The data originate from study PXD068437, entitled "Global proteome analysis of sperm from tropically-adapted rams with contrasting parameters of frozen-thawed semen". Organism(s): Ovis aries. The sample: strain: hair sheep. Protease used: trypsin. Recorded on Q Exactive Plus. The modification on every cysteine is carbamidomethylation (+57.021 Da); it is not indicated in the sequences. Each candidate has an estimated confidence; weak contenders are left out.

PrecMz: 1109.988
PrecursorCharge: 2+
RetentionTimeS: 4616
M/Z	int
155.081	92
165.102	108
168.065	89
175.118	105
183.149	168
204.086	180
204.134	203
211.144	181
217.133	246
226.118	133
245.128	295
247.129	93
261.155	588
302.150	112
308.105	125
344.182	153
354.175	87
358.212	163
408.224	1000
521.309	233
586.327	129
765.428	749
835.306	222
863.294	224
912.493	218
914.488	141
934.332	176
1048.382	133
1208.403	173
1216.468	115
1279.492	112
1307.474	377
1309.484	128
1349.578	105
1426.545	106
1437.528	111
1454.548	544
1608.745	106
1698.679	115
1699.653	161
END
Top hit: FCSESDHANCVFPFIFGGK, high
Calculated mass: 2217.9612 Da
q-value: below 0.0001
Order not fixed by the main ion series: F1-C2, S3-S5, D6-H7, P13-F14, G18-K19
Assigned peaks: 204.134 y2+, 261.155 y3+, 408.224 y4+, 521.309 y5+, 765.428 y7+, 912.493 y8+, 1608.745 y14+, 308.105 b2+, 863.294 b7+, 934.332 b8+, 1048.382 b9+, 1208.403 b10+, 1307.474 b11+, 1454.548 b12+, 1698.679 b14+, 1437.528 b12-NH3+, 835.306 a7+, 1426.545 a12+, 217.133 int FP-CO, 245.128 int FP, 358.212 int PFI